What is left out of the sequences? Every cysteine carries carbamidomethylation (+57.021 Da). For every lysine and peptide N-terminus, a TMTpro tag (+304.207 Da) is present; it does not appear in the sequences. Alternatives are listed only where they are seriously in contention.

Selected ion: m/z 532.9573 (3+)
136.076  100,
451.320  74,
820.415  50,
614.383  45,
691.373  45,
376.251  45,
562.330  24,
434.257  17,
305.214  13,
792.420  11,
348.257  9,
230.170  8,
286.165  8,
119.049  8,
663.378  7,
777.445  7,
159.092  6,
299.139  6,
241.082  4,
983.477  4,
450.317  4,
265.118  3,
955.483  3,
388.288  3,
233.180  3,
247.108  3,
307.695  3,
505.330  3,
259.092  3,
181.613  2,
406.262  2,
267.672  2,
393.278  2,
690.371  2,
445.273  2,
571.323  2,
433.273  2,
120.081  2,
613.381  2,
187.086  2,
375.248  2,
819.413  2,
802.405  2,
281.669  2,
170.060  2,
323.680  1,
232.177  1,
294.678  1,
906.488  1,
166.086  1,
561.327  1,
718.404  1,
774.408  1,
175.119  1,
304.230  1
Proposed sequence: AWEEYYK (near certain)
Precursor mass error: +1.2 ppm
Intensity explained: 81%
Bonds covered: 6 of 6
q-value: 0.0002
Observed mass: 1595.850 Da
Identified fragments:
mz,ion
136.076,imm Y
159.092,imm W
241.082,internal-EE-H2O
259.092,internal-EE
305.214,whole tag
307.695,y2++
348.257,a1
376.251,b1
451.320,y1
562.330,b2
614.383,y2
663.378,a3
691.373,b3
777.445,y3
792.420,a4
802.405,b4-H2O
820.415,b4
906.488,y4
955.483,a5
983.477,b5

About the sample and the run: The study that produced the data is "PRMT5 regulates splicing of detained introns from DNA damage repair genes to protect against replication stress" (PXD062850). Sample source (organism): Homo sapiens. Digestion of the proteins employed trypsin. Fragment spectra were generated by HCD and measured on Orbitrap Eclipse.